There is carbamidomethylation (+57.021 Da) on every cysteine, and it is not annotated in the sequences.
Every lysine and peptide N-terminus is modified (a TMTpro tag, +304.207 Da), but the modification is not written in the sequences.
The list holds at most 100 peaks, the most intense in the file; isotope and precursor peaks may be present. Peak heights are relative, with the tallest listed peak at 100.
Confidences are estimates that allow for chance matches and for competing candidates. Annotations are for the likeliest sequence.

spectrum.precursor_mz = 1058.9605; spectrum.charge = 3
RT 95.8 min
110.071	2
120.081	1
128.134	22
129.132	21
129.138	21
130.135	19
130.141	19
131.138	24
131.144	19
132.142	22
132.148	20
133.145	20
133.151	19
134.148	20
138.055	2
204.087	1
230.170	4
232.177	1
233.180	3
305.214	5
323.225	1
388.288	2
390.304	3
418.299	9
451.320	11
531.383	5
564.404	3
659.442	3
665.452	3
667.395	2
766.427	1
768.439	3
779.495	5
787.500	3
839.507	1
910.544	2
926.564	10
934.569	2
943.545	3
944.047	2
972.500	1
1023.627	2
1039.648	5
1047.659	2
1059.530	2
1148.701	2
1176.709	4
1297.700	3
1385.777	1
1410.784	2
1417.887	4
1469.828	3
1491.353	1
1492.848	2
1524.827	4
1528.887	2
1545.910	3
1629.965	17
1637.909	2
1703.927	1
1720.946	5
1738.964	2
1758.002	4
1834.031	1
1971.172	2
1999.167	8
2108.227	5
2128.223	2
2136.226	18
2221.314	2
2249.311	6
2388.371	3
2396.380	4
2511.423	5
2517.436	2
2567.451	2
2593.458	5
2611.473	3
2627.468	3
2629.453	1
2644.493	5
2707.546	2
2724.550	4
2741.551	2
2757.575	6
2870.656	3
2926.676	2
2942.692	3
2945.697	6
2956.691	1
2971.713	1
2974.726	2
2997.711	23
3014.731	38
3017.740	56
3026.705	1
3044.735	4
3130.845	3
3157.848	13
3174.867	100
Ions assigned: 451.320 -> y1, 564.404 -> y2, 665.452 -> y3, 779.495 -> y4, 926.564 -> y5, 1039.648 -> y6, 1176.709 -> y7, 1545.910 -> y10, 2128.223 -> y15, 2388.371 -> y17, 2644.493 -> y19, 2757.575 -> y20, 418.299 -> b1, 531.383 -> b2, 659.442 -> b3, 787.500 -> b4, 934.569 -> b5, 1047.659 -> b6, 1148.701 -> b7, 1417.887 -> b9, 1629.965 -> b11, 943.545 -> b13++, 1999.167 -> b14, 2136.226 -> b15, 2249.311 -> b16, 2396.380 -> b17, 2611.473 -> b19, 2724.550 -> b20, 1528.887 -> y10-NH3, 2627.468 -> y19-NH3, 2593.458 -> b19-H2O, 2707.546 -> b20-NH3, 390.304 -> a1, 1971.172 -> a14, 2108.227 -> a15, 2221.314 -> a16, 3174.867 -> p, 110.071 -> H immonium, 120.081 -> F immonium, 305.214 -> tag ion, 128.134 -> tag reporter, 129.132 -> tag reporter, 129.138 -> tag reporter, 130.135 -> tag reporter, 130.141 -> tag reporter, 131.138 -> tag reporter, 131.144 -> tag reporter, 132.142 -> tag reporter, 132.148 -> tag reporter, 133.145 -> tag reporter, 133.151 -> tag reporter, 134.148 -> tag reporter, 944.047 -> b13++ 13C
Likeliest peptide: LIQQFLTLRPDQQLHIFNTLK
Match probability: 99%
Chemical formula: C135[13C]14H242N34[15N]4O37
Theoretical neutral mass: 3173.8574 Da
Explained intensity: 70%
Bonds covered: 17 of 20
Protein match: Phosphatidate cytidylyltransferase 2 (Cds2, Q91XU8)
Location: 407-427
Precursor neutral mass: 3173.860 Da

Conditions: Source organism: Rattus norvegicus. Conditions of this sample: material: hippocampus; time: aged (70 weeks old at start); tmt mix: ethanol gavage and water gavage rats; fraction: 10. Cleavage enzyme: trypsin. Data were collected on Q Exactive HF.